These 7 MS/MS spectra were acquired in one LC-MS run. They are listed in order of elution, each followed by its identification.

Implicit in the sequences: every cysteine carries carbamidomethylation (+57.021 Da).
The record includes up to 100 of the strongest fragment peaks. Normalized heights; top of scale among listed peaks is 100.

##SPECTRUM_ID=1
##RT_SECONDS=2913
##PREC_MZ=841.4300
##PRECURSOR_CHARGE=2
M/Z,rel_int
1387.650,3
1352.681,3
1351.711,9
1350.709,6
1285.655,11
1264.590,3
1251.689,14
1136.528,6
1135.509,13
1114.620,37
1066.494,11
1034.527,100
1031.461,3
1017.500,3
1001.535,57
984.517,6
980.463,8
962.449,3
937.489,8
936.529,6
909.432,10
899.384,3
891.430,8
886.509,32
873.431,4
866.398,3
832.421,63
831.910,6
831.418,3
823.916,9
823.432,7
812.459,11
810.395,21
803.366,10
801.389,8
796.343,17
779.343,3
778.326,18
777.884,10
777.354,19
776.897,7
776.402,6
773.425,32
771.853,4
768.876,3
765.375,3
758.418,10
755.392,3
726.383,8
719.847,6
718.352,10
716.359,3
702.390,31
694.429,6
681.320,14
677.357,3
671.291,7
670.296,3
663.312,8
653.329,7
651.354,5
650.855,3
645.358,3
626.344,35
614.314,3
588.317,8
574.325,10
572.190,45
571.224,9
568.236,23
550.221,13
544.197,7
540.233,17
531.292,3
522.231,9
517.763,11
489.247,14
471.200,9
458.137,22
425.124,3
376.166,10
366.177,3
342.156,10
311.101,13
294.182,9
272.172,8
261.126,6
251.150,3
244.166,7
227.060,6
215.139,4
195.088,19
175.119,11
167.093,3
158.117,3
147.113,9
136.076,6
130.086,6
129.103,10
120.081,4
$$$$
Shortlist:
- ETAEHLDLAGASSRPK, probability 90%
Matched peaks:
129.103	y1-H2O
130.086	y1-NH3
147.113	y1
244.166	y2
251.150	internal-HL
366.177	internal-HLD
550.221	b5-H2O
568.236	b5
574.325	y5
626.344	y12 2+
653.329	a6
663.312	b6-H2O
681.320	b6
702.390	y7
719.847	b14 2+
726.383	y14 2+
773.425	y8
796.343	b7
832.421	p-H2O 2+
886.509	y9
891.430	b8-H2O
909.432	b8
962.449	b9-H2O
980.463	b9
984.517	y10-NH3
1001.535	y10
1114.620	y11
1251.689	y12
1264.590	b13-H2O

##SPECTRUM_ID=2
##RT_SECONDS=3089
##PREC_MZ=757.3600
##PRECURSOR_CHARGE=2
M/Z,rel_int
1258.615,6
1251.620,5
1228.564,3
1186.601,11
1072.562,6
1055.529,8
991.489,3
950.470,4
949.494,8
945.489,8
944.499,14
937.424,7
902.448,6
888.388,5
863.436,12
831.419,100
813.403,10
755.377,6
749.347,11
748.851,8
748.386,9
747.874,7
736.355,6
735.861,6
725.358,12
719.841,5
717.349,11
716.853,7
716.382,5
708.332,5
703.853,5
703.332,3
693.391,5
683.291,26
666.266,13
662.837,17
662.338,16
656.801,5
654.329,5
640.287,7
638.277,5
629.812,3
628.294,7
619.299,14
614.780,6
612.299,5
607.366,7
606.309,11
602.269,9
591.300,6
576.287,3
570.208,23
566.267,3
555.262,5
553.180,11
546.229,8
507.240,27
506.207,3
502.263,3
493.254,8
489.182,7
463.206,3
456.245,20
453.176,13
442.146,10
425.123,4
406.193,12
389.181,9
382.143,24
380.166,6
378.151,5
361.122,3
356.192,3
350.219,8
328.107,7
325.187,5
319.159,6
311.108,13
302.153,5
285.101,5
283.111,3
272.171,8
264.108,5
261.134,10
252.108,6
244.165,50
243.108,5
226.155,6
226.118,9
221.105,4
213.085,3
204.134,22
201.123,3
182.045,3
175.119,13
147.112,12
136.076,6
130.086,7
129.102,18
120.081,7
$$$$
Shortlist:
- [+43.0058]-M[+15.9949]HNQIPQVTSDGK, probability 90%
Matched peaks:
129.102	y1-H2O
130.086	y1-NH3
147.112	y1
204.134	y2
264.108	b2-CH4SO
319.159	y3
325.187	internal-PQV
328.107	b2
356.192	internal-NQI
378.151	b3-CH4SO
380.166	internal-HNQ
406.193	y4
425.123	b3-NH3
442.146	b3
493.254	internal-HNQI
506.207	b4-CH4SO
507.240	y5
553.180	b4-NH3
570.208	b4
606.309	y6
628.294	internal-PQVTSD
662.338	y12 2+
662.837	y12 2+ isotope
666.266	b5-NH3
683.291	b5
725.358	p-CH4SO 2+
813.403	y8-H2O
831.419	y8
944.499	y9
1055.529	y10-NH3
1072.562	y10
1186.601	y11

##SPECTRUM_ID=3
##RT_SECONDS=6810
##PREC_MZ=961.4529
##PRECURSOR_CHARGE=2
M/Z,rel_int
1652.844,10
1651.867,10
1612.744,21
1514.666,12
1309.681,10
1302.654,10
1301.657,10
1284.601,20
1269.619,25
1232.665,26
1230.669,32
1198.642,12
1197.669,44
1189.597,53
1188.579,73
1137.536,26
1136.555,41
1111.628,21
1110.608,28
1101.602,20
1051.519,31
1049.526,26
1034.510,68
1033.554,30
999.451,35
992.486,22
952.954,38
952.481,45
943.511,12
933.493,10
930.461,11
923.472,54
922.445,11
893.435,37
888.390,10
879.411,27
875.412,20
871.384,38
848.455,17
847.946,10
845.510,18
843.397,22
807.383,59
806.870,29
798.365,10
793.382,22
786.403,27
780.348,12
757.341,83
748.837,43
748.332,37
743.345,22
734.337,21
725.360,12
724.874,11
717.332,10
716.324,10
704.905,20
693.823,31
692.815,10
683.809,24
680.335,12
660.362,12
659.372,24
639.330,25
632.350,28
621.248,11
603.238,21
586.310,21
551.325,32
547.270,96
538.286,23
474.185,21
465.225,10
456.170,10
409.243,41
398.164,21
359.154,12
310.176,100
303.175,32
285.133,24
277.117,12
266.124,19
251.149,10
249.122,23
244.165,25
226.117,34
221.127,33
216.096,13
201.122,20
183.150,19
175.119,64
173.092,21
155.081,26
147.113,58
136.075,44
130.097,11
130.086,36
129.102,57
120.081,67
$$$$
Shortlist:
- ATADDFIHQHFTEVYK, probability 99%
Matched peaks:
120.081	imm(F)
129.102	y1-H2O
130.086	y1-NH3
136.075	imm(Y)
147.113	y1
155.081	b2-H2O
173.092	b2
221.127	internal-FT-CO
226.117	b3-H2O
249.122	internal-FT
251.149	internal-IH
266.124	internal-HQ
285.133	internal-HF
310.176	y2
359.154	b4
409.243	y3
456.170	b5-H2O
474.185	b5
538.286	y4
603.238	b6-H2O
621.248	b6
639.330	y5
683.809	b12-H2O 2+
692.815	b12 2+
716.324	b7-H2O
724.874	y11 2+
734.337	b7
748.332	b13-H2O 2+
748.837	b13-NH3 2+
757.341	b13 2+
786.403	y6
798.365	b14-NH3 2+
806.870	b14 2+
843.397	a8
871.384	b8
875.412	y14 2+
879.411	b15-H2O 2+
888.390	b15 2+
923.472	y7
952.954	p-NH3 2+
999.451	b9
1051.519	y8
1188.579	y9
1301.657	y10
1302.654	y10 isotope
1612.744	b14

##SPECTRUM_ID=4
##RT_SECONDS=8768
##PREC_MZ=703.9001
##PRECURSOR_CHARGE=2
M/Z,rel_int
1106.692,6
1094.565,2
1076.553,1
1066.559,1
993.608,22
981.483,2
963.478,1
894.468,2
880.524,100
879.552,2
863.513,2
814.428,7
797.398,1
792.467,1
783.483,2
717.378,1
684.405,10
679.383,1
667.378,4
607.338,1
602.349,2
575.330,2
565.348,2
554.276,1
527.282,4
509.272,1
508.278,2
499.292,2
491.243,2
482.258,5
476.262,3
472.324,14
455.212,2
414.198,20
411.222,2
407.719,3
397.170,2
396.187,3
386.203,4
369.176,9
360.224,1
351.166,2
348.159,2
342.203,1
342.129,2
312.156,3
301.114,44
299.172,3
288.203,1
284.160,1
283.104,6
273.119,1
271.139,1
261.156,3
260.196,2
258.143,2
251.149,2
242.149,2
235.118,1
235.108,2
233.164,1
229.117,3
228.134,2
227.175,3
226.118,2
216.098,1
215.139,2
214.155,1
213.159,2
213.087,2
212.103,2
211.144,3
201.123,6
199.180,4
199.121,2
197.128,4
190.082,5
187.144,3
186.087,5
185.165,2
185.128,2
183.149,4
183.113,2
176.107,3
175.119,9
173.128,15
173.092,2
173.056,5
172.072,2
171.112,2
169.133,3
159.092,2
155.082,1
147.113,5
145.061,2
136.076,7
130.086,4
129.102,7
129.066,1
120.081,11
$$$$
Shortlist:
- DGQILPVPN[+0.9840]VVVR, probability 99%
Matched peaks:
145.061	a2
169.133	internal-PV-CO
173.056	b2
175.119	y1
183.149	internal-LP-CO
186.087	internal-GQ
197.128	internal-PV
199.180	internal-IL-CO
211.144	internal-LP
213.087	internal-PN[+0.9840]
214.155	internal-QI-CO
227.175	internal-IL
242.149	internal-QI
273.119	a3
283.104	b3-H2O
299.172	internal-GQI
301.114	b3
312.156	internal-VPN[+0.9840]
386.203	a4
396.187	b4-H2O
397.170	b4-NH3
411.222	internal-VPN[+0.9840]V
414.198	b4
472.324	y4
508.278	internal-PVPN[+0.9840]V
509.272	b5-H2O
527.282	b5
667.378	y6-NH3
684.405	y6
880.524	y8
993.608	y9
1106.692	y10

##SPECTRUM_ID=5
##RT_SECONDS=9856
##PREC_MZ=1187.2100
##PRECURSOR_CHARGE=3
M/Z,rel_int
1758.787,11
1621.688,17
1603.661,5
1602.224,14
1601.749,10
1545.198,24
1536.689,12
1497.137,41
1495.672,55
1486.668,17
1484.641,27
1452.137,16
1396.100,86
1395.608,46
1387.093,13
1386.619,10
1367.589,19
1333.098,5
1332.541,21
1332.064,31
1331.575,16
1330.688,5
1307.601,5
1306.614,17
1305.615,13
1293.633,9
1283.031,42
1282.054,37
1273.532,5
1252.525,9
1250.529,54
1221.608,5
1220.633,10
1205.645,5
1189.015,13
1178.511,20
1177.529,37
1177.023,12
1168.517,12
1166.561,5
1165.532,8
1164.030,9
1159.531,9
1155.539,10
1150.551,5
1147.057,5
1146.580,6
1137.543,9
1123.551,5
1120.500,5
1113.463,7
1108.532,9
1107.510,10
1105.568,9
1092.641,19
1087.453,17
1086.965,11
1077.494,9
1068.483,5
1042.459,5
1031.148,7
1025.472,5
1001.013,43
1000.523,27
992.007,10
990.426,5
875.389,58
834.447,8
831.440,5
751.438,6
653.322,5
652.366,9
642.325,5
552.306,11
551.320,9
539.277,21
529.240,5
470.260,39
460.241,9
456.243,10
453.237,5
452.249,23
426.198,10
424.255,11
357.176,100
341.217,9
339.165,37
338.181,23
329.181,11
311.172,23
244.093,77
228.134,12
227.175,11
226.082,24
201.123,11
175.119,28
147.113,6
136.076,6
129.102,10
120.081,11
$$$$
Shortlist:
- ENILVSLGAVGEGFHNYHHSFPYDYSASEYR picked at isotope +1, probability 90%
Matched peaks:
120.081	imm(F)
136.076	imm(Y)
175.119	y1
201.123	internal-SL
226.082	b2-H2O
227.175	internal-IL
228.134	internal-NI
244.093	b2
329.181	a3
338.181	y2
339.165	b3-H2O
341.217	internal-NIL
357.176	b3
452.249	b4-H2O
453.237	b4-NH3
470.260	b4
551.320	b5-H2O
552.306	b5-NH3
751.438	b7-H2O
875.389	y7
990.426	y8
1086.965	y17 2+
1189.015	y19 2+
1250.529	y10
1273.532	y21-NH3 2+
1282.054	y21 2+
1331.575	y22 2+
1386.619	y24-H2O 2+
1387.093	y24-NH3 2+
1395.608	y24 2+
1396.100	y24 2+ isotope
1452.137	y25 2+
1484.641	y12
1486.668	y26-H2O 2+
1495.672	y26 2+
1536.689	y27-NH3 2+
1545.198	y27 2+
1601.749	y28 2+
1602.224	b29-H2O 2+
1603.661	y13-H2O
1621.688	y13

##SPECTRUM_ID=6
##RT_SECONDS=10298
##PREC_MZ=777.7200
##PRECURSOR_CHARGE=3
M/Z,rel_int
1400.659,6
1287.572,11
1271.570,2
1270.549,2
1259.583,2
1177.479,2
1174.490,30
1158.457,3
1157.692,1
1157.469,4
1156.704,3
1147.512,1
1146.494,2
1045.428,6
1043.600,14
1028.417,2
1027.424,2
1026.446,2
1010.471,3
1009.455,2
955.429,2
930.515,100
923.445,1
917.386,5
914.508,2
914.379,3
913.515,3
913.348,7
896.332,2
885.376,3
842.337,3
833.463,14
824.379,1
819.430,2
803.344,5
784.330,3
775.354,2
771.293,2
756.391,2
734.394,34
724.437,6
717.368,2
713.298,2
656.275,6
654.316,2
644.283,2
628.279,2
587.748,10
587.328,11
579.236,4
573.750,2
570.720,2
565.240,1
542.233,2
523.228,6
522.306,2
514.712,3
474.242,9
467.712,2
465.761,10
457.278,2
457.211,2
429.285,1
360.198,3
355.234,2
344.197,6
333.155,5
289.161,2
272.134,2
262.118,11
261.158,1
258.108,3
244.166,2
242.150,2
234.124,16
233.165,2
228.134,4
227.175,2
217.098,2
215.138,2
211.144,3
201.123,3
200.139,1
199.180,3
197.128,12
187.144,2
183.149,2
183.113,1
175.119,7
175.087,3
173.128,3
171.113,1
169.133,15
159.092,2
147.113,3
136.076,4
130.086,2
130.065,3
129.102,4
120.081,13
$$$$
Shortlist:
- NFAADHFNQEILPVFLNANR picked at isotope +1, probability 90%
Matched peaks:
120.081	imm(F)
169.133	internal-PV-CO
175.119	y1
183.149	internal-LP-CO
197.128	internal-PV
199.180	internal-IL-CO
200.139	internal-LN-CO
211.144	internal-LP
227.175	internal-IL
228.134	internal-LN
233.165	internal-FL-CO
234.124	a2
258.108	internal-QE
261.158	internal-FL
262.118	b2
272.134	y2-NH3
289.161	y2
333.155	b3
344.197	internal-PVF
360.198	y3
457.211	y4-NH3
457.278	internal-LPVF
465.761	y8 2+
474.242	y4
514.712	b9-NH3 2+
522.306	y9 2+
523.228	b9 2+
579.236	b10-NH3 2+
587.328	y5
587.748	b10 2+
628.279	a6
656.275	b6
717.368	y6-NH3
734.394	y6
775.354	a7
803.344	b7
833.463	y7
917.386	b8
930.515	y8
1028.417	b9-NH3
1043.600	y9
1146.494	a10
1157.469	b10-NH3
1174.490	b10
1259.583	a11
1270.549	b11-NH3
1287.572	b11
1400.659	b12

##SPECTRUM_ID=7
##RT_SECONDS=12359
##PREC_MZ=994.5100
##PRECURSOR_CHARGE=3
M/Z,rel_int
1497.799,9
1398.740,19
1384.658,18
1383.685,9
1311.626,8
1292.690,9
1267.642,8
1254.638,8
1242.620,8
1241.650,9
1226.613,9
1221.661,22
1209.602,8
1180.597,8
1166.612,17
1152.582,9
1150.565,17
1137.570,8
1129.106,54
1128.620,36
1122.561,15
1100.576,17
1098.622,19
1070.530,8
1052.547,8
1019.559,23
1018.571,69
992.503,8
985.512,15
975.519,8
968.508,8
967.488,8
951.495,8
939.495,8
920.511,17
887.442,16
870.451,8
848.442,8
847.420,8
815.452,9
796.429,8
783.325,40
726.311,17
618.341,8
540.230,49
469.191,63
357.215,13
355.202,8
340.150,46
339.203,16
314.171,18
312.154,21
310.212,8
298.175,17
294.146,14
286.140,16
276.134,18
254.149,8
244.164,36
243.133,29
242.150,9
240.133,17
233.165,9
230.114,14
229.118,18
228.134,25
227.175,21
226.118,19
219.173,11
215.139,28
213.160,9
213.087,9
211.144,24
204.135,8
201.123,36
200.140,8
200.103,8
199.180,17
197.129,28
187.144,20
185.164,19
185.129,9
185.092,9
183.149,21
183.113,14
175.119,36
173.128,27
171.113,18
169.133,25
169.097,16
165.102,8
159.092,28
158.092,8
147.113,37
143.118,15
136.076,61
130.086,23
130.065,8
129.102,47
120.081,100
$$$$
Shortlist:
- [-17.0265]-QDLEAWGYPVTLQVYHGLLSFTVHPK, probability 99%
Matched peaks:
120.081	imm(F)
129.102	y1-H2O
130.086	y1-NH3
136.076	imm(Y)
147.113	y1
159.092	imm(W)
244.164	y2
298.175	internal-PVT
312.154	a3
314.171	internal-LEA
340.150	b3
469.191	b4
540.230	b5
618.341	y11 2+
726.311	b6
783.325	b7
815.452	y7
920.511	y16 2+
1018.571	y18 2+
1098.622	y10
1128.620	y20 2+
1221.661	y21 2+
1242.620	b22-H2O 2+
1398.740	y12
1497.799	y13

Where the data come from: Derived from Homo sapiens. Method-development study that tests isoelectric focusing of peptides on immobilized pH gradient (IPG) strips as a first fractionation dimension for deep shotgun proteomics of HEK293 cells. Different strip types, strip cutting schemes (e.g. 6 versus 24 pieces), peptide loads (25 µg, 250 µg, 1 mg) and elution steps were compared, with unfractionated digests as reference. Digestion protease: trypsin. Acquired with HCD fragmentation.